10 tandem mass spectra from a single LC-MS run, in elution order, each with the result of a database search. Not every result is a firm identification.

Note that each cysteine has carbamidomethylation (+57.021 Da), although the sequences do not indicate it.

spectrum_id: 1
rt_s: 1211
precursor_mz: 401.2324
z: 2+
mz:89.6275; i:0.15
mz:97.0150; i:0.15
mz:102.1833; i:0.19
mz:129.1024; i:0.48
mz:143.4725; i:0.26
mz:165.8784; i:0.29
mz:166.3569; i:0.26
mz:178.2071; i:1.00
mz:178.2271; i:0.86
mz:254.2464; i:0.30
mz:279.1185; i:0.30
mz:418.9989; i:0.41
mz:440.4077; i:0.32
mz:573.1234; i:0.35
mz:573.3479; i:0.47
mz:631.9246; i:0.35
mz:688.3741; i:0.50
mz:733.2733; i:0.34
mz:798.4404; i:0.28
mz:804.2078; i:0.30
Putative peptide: no reliable match
Precursor neutral mass: 800.450 Da

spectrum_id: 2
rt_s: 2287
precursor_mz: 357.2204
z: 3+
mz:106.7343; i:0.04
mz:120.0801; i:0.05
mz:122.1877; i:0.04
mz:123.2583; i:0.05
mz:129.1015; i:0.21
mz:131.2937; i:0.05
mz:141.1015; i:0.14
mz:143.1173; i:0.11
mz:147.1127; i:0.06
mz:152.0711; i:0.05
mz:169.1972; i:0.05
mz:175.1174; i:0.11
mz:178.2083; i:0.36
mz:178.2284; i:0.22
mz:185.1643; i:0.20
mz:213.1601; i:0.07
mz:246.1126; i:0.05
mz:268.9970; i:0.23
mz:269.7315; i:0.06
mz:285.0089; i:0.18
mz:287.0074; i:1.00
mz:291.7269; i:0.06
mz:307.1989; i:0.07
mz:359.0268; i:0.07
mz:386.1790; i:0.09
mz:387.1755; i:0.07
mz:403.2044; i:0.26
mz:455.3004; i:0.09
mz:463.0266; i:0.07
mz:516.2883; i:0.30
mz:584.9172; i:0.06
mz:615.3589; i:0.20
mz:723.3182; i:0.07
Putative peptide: LVK[GG]VINNR
Confidence: 85%
Runners-up: none
Mods: a diglycine remnant of ubiquitin on K3
Molecular formula: C46H84N16O13
Calculated mass: 1068.6404 Da
Precursor mass error: -0.9 ppm
Intensity explained: 28%
Organism: Homo sapiens
Precursor neutral mass: 1068.639 Da
Identified fragments: y4 516.2883, y3 403.2044, y5 615.3589, a2 185.1643, y1 175.1174, y3-NH3 386.1790, b3 455.3004, b2 213.1601

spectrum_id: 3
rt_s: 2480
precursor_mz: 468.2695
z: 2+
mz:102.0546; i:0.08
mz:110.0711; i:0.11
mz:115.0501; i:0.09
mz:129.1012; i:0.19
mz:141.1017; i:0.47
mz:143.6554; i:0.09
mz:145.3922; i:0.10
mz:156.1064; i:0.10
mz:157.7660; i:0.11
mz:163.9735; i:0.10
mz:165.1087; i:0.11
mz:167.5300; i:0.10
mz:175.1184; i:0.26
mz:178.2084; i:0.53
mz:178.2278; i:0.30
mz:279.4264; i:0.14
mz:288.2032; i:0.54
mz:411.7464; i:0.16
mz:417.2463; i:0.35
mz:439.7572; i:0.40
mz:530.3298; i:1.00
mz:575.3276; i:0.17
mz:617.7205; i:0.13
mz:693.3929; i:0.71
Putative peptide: no peptide assigned
Precursor neutral mass: 934.524 Da

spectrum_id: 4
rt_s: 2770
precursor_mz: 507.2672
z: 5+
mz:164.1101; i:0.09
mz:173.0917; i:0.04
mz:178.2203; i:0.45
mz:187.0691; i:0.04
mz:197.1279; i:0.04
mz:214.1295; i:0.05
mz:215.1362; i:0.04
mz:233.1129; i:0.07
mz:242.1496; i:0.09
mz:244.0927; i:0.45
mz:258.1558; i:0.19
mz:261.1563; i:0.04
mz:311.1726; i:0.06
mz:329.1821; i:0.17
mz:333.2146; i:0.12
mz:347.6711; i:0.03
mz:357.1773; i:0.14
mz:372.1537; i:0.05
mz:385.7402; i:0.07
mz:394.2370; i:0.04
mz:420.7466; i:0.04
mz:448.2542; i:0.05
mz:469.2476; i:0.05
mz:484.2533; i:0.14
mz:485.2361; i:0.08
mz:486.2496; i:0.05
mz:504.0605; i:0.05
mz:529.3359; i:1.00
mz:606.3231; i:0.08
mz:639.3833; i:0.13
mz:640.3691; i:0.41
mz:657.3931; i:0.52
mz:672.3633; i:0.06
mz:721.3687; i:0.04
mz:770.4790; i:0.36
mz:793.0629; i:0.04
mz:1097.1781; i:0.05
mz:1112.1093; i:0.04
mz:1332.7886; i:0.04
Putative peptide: unassigned
Precursor neutral mass: 2531.300 Da

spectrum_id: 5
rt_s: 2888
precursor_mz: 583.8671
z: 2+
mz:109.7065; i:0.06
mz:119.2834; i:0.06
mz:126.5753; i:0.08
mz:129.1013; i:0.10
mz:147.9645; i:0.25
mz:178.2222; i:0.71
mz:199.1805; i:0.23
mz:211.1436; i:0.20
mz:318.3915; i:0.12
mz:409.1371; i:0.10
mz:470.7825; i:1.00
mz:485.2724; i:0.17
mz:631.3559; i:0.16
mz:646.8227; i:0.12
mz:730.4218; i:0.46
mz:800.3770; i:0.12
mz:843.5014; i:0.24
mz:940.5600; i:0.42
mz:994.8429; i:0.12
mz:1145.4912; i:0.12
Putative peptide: not identified
Precursor neutral mass: 1165.720 Da

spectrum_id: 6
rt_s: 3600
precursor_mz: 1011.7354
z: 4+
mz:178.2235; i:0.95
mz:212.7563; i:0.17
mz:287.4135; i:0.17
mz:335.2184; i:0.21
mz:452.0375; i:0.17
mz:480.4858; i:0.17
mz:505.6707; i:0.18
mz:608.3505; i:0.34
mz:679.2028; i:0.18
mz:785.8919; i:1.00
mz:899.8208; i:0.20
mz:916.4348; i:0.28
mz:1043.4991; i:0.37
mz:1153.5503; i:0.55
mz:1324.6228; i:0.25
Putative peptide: no peptide assigned
Precursor neutral mass: 4042.912 Da

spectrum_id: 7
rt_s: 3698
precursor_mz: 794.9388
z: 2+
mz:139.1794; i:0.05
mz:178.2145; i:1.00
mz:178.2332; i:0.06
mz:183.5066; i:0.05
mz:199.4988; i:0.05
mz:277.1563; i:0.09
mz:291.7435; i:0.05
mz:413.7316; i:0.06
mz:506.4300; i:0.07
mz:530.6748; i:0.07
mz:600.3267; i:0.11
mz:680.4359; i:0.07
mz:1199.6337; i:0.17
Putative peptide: YLIPNAGDATK[GG]AIK
Confidence: 55%
Runners-up: none
Precursor neutral mass: 1587.863 Da
Identified fragments: y11 1199.6337, y11++ 600.3267, b2 277.1563

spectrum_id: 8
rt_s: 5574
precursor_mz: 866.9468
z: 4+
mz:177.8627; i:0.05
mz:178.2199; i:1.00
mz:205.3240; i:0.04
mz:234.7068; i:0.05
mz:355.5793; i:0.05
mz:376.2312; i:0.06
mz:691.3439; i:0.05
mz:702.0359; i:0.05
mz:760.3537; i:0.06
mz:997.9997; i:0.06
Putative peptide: K[GG]PGKTEIQKCSVSAWTDLVFLVDGSWSVGR
Confidence: 35%
Runners-up: KPGKTEIQK[GG]CSVSAWTDLVFLVDGSWSVGR - 10%; KPGK[GG]TEIQKCSVSAWTDLVFLVDGSWSVGR - 10%
Precursor neutral mass: 3463.758 Da
Identified fragments, assuming the first: y18++ 997.9997, y6 691.3439

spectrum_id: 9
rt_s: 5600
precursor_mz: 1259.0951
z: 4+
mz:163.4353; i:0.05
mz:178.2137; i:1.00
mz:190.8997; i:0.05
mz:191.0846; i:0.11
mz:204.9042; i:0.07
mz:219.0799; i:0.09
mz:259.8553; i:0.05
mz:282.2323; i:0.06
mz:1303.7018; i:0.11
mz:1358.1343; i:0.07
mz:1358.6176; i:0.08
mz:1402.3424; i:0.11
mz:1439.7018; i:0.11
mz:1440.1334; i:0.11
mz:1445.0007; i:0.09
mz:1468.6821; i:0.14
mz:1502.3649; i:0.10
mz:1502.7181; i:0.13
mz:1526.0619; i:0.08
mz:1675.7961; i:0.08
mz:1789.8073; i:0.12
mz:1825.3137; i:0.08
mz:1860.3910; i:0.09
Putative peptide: no confident match
Precursor neutral mass: 5032.351 Da

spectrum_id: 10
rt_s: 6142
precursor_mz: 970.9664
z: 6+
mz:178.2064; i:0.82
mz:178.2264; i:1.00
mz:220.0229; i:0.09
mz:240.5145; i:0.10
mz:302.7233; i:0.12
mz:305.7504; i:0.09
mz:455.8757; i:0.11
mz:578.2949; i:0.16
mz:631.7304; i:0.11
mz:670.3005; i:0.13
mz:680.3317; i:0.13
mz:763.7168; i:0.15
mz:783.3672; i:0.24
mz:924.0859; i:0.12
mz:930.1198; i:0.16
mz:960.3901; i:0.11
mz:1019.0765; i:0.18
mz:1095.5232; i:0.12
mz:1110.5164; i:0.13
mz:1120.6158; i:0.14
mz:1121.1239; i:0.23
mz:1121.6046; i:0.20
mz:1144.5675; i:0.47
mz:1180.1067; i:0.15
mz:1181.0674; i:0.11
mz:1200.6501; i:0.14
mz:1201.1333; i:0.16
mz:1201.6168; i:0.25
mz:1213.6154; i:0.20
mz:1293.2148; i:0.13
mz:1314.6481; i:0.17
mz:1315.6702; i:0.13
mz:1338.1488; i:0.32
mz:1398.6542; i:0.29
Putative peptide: unidentified
Precursor neutral mass: 5819.755 Da

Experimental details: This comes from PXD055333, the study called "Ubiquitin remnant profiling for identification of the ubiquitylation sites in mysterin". Organism(s): Homo sapiens. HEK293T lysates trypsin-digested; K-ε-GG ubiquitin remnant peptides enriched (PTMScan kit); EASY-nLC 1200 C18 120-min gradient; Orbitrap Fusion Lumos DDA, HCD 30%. Sample details: strain: HEK293T; material: cells; genotype: mysterin RING finger and ATPase mutant (H4014N/K2426A/K2775A) overexpression; extract: K-ε-GG ubiquitin remnant peptide enrichment. Enzymatic digestion was performed using trypsin. Fragmentation: HCD; instrument: Orbitrap Fusion Lumos.